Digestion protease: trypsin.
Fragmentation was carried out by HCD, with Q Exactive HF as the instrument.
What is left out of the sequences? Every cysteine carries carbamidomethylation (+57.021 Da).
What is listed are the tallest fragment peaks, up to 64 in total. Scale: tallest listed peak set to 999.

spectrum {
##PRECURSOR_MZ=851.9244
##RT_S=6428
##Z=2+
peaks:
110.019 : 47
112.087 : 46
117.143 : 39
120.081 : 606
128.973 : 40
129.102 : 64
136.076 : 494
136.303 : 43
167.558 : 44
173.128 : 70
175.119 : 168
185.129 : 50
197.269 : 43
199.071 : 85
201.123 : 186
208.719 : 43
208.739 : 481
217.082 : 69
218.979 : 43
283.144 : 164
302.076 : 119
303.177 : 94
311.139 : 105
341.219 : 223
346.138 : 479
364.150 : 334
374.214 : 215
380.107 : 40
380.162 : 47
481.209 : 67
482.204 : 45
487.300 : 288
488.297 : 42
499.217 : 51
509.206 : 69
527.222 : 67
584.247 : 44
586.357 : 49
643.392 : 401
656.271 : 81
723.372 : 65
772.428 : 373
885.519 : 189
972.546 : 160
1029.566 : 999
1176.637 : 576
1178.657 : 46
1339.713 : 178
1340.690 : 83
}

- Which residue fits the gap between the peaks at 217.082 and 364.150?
  The spacing of 147.068 matches phenylalanine (F), whose residue mass is 147.068.

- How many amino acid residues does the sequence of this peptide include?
  Peptide length = 15 residues.

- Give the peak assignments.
  112.09: immonium R-NH3 | 120.08: immonium F | 136.08: immonium Y | 173.13: internal-SL-CO | 175.12: y1 | 185.13: internal-LA | 199.07: b2-H2O | 201.12: internal-SL | 217.08: b2 | 283.14: internal-FY-CO | 303.18: y2 | 311.14: internal-FY | 341.22: internal-GVLA | 346.14: b3-H2O | 364.15: b3 | 374.21: y3 | 487.30: y4 | 499.22: a4 | 509.21: b4-H2O | 527.22: b4 | 643.39: y6 | 656.27: b5-H2O | 772.43: y7 | 885.52: y8 | 972.55: y9 | 1029.57: y10 | 1176.64: y11 | 1339.71: y12

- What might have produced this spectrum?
  ESFYFGSLEGVLAQR
Match confidence: 99%

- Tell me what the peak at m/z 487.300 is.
  m/z 487.300 corresponds to y4, i.e. the last 4 residues (LAQR), charge 1+.

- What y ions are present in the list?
  y1, y2, y3, y4, y6, y7, y8, y9, y10, y11 and y12.

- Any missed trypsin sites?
  None.